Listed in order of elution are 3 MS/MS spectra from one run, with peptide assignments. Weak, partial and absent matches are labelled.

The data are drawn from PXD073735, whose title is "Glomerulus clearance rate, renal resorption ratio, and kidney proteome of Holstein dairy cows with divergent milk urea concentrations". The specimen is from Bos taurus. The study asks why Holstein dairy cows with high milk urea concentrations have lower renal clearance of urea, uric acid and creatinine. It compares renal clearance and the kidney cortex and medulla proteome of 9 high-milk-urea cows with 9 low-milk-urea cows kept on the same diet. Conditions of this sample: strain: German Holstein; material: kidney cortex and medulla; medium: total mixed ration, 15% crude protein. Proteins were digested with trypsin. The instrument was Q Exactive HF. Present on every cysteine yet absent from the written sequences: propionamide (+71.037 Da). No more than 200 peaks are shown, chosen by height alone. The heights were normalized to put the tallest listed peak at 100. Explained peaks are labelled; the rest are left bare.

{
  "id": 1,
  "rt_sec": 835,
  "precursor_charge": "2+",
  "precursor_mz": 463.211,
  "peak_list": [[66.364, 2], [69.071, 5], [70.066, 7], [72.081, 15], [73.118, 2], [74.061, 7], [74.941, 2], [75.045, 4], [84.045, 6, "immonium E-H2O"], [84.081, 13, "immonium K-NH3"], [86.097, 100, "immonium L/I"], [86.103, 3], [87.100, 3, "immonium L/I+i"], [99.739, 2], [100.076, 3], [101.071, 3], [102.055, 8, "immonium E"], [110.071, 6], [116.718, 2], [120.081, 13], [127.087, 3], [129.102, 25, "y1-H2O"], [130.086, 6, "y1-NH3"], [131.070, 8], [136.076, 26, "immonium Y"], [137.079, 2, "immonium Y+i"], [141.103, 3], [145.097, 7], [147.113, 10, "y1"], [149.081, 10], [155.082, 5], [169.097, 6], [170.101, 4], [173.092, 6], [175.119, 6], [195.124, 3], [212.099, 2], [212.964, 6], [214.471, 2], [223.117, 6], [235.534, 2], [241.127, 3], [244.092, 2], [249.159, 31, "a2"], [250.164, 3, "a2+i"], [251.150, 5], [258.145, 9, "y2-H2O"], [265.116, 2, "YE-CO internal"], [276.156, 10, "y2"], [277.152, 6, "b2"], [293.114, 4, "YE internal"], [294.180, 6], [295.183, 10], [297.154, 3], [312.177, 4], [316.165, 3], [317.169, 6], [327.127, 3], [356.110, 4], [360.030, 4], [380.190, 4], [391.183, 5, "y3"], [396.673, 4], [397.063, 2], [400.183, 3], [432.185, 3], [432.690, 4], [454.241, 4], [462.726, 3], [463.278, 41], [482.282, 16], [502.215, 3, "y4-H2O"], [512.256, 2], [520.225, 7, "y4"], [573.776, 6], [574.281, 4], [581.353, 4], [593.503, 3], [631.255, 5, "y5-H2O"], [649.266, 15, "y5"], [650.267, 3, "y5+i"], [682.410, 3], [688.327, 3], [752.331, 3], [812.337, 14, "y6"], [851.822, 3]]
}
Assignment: IYEEDEK (prob. 0.95)
Molecular formula: C40H60N8O17
Share of listed intensity explained: 50%
Bonds covered: 6 of 6
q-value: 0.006
Order not shown by the fragments: none

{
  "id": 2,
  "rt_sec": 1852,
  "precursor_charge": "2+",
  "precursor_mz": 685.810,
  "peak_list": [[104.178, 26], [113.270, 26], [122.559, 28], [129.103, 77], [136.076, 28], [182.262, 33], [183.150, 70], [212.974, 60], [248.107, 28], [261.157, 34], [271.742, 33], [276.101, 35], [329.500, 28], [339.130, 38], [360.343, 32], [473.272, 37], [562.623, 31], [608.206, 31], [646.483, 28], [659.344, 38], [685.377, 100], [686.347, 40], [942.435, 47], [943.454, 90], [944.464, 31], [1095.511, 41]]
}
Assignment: none found

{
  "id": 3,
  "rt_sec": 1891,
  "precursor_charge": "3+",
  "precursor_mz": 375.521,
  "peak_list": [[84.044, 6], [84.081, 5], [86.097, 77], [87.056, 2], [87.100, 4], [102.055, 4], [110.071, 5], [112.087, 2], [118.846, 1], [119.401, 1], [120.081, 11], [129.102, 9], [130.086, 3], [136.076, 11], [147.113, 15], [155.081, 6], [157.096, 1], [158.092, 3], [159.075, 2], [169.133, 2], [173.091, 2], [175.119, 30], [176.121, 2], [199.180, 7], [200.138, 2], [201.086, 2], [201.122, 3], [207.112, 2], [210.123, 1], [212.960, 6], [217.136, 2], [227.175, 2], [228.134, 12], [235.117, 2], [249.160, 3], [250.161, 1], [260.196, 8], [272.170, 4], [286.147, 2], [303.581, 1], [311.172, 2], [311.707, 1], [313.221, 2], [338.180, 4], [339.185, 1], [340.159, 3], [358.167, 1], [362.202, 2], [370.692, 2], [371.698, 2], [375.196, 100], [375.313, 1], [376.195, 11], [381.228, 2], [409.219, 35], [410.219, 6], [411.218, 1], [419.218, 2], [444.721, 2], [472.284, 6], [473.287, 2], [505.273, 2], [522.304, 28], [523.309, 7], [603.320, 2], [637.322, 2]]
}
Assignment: no reliable match